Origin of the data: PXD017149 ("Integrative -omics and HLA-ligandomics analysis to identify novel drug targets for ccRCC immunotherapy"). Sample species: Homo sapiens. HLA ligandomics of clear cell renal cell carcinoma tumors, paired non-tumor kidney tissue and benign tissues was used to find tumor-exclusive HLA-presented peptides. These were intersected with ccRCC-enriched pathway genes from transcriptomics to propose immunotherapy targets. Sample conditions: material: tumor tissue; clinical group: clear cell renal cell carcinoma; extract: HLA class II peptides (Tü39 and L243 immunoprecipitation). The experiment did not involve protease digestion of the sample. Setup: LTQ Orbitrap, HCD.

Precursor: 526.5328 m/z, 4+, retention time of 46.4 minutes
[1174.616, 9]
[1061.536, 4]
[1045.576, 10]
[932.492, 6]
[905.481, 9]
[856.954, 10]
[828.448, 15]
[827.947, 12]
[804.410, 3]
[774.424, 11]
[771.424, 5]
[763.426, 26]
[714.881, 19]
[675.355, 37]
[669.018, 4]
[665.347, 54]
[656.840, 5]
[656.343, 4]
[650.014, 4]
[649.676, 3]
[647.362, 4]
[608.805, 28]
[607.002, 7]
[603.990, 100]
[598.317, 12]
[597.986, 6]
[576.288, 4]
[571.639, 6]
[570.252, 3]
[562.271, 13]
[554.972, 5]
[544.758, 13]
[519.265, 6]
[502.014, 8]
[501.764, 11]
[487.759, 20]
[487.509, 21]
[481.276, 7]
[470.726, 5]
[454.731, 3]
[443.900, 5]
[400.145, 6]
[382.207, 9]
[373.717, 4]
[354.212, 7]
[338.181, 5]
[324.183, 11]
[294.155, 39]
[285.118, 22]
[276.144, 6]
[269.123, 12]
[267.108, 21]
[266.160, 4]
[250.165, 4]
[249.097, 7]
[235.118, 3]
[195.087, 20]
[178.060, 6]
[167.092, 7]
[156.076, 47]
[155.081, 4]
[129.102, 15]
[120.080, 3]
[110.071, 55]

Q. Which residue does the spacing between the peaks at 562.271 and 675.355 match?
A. Taking the difference yields 113.084, in agreement with leucine or isoleucine (L/I), residue mass 113.084.

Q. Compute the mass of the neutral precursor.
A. In daltons, 2102.102, from (m/z − 1.00728) × 4.

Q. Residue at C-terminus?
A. Histidine (H).

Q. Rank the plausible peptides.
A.
1. VGHPGNLVIKQRFSGIDEH (prob. 99%)

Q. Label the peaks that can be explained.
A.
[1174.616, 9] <unknown>
[1061.536, 4] <unknown>
[1045.576, 10] <unknown>
[932.492, 6] <unknown>
[905.481, 9] <y16(2+)>
[856.954, 10] <y15(2+)>
[828.448, 15] <y14(2+)>
[827.947, 12] <unknown>
[804.410, 3] <unknown>
[774.424, 11] <b8>
[771.424, 5] <y13(2+)>
[763.426, 26] <unknown>
[714.881, 19] <y12(2+)>
[675.355, 37] <b7>
[669.018, 4] <unknown>
[665.347, 54] <y11(2+)>
[656.840, 5] <y11-NH3(2+)>
[656.343, 4] <y11-H2O(2+)>
[650.014, 4] <b18(3+)>
[649.676, 3] <y17(3+)>
[647.362, 4] <a7>
[608.805, 28] <y10(2+)>
[607.002, 7] <b17(3+)>
[603.990, 100] <y16(3+)>
[598.317, 12] <unknown>
[597.986, 6] <unknown>
[576.288, 4] <unknown>
[571.639, 6] <y15(3+)>
[570.252, 3] <y5>
[562.271, 13] <b6>
[554.972, 5] <unknown>
[544.758, 13] <y9(2+)>
[519.265, 6] <internal-QRFS>
[502.014, 8] <y18(4+) iso1>
[501.764, 11] <y18(4+)>
[487.759, 20] <y17(4+) iso1>
[487.509, 21] <y17(4+)>
[481.276, 7] <internal-PGNLV>
[470.726, 5] <unknown>
[454.731, 3] <unknown>
[443.900, 5] <y11(3+)>
[400.145, 6] <y3>
[382.207, 9] <internal-PGNL>
[373.717, 4] <unknown>
[354.212, 7] <unknown>
[338.181, 5] <b7(2+)>
[324.183, 11] <unknown>
[294.155, 39] <b3>
[285.118, 22] <y2>
[276.144, 6] <b3-H2O>
[269.123, 12] <internal-PGN>
[267.108, 21] <y2-H2O>
[266.160, 4] <a3>
[250.165, 4] <unknown>
[249.097, 7] <unknown>
[235.118, 3] <internal-HP>
[195.087, 20] <internal-GH>
[178.060, 6] <unknown>
[167.092, 7] <internal-GH-CO>
[156.076, 47] <y1>
[155.081, 4] <internal-PG>
[129.102, 15] <a2>
[120.080, 3] <immonium F>
[110.071, 55] <immonium H>